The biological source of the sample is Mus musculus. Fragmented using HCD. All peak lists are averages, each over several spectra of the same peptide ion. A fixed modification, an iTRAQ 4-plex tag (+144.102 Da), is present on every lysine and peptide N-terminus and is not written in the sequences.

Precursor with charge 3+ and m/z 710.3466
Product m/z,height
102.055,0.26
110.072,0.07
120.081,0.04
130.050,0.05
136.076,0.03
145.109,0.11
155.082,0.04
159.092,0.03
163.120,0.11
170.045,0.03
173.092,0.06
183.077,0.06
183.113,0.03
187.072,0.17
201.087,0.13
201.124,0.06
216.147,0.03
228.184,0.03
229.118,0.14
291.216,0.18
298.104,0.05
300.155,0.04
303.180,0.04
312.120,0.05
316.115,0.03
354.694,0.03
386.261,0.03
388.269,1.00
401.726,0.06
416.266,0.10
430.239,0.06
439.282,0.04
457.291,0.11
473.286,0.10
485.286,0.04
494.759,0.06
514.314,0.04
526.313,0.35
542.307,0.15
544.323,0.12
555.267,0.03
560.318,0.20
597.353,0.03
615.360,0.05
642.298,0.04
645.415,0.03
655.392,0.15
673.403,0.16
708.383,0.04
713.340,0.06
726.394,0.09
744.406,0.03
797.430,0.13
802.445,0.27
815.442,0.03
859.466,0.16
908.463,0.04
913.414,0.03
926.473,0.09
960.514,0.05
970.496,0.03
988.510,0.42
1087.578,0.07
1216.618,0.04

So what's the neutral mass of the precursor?
Neutral mass: 2128.018 Da; formula: (m/z − 1.00728) × 3.

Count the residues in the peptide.
18 residues in total.

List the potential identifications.
#1 ASLGSLEGEVEAEASS[+79.9663]PK (98%)

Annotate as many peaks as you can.
imm. E	102.06
tag ion	145.11
int EA-CO	173.09
int EA-H2O	183.08
int SL-H2O	183.11
int EG	187.07
int EA	201.09
int SL	201.12
b1	216.15
int EV	229.12
y1	291.22
int EGE-H2O	298.10
int LEG	300.16
b2	303.18
int EGE	316.12
y2	388.27
b3	416.27
y3-H3PO4	457.29
b4	473.29
b5-H2O	542.31
y4-H3PO4	544.32
y3	555.27
b5	560.32
y5-H3PO4	615.36
y4	642.30
a6	645.42
b6-H2O	655.39
b6	673.40
y5	713.34
y6-H3PO4	744.41
b7	802.45
y7-H3PO4	815.44
b8	859.47
y17-H3PO4++	908.46
y7	913.41
a9	960.51
b9-H2O	970.50
b9	988.51
b10	1087.58
b11	1216.62

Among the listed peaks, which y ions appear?
y1, y2, y3, y4, y5 and y7.

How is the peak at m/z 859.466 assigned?
m/z: 859.466 | Ion: b8 | Description: the first 8 residues (ASLGSLEG), charge 1+

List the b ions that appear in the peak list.
b1, b2, b3, b4, b5, b6, b7, b8, b9, b10 and b11.